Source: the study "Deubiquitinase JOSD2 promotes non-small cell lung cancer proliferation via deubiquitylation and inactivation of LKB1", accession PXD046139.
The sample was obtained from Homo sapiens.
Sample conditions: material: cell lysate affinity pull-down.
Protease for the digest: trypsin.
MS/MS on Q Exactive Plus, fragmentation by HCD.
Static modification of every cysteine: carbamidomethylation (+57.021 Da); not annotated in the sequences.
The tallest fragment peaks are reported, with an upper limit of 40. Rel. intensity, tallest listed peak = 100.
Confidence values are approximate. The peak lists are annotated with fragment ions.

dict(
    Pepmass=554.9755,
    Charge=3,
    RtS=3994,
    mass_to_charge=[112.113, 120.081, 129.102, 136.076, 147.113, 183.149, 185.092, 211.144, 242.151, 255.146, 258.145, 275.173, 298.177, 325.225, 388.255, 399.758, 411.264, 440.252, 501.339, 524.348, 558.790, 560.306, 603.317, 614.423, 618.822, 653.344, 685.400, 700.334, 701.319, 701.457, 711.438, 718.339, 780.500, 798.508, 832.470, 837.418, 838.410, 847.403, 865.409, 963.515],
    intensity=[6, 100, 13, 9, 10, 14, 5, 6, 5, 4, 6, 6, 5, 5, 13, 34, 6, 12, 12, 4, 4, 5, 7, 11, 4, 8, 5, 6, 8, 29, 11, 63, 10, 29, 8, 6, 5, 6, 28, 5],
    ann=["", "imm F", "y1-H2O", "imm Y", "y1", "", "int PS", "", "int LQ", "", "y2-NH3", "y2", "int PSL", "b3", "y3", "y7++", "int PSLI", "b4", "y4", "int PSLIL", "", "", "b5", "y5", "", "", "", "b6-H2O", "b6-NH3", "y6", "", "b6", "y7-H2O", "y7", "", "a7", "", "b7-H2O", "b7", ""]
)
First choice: [Delta:H(2)C(2)]-KGIDYDFPSLILQK (fair, 70%); else anything else (speculative, 30%)
Precursor neutral mass: 1661.905 Da